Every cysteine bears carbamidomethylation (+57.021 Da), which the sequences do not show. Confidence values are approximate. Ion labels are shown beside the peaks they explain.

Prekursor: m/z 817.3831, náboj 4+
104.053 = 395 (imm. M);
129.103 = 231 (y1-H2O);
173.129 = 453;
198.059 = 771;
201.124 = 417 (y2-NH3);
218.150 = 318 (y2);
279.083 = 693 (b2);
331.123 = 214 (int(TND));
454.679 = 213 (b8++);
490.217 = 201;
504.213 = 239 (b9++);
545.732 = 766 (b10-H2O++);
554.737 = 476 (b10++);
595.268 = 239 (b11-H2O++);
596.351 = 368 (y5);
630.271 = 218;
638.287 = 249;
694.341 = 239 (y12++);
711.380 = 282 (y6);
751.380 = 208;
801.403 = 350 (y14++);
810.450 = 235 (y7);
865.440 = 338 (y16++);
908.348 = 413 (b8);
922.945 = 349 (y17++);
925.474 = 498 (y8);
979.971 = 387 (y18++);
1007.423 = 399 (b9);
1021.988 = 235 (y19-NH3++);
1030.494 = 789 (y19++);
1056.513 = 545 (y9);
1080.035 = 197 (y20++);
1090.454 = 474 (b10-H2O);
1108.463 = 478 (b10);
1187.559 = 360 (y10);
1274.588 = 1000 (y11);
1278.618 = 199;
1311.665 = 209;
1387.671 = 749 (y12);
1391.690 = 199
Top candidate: M(+15.99)MVDKDGDVTVTNDGATILSMMDVDHQIAK
Probability correct: 0.70
Lower-ranked matches: MM(+15.99)VDKDGDVTVTNDGATILSMMDVDHQIAK, 0.25
The fragments leave the site open.
From protein: T-complex protein 1 subunit epsilon (CCT5, P48643)
Residues: 60-89
Taxon: Homo sapiens
Neutral mass: 3265.503 Da

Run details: Species sampled: Homo sapiens. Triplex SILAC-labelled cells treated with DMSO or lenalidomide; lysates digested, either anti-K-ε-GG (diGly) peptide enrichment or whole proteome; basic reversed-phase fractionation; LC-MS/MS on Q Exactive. Digestion enzyme: trypsin. Fragmentation: HCD.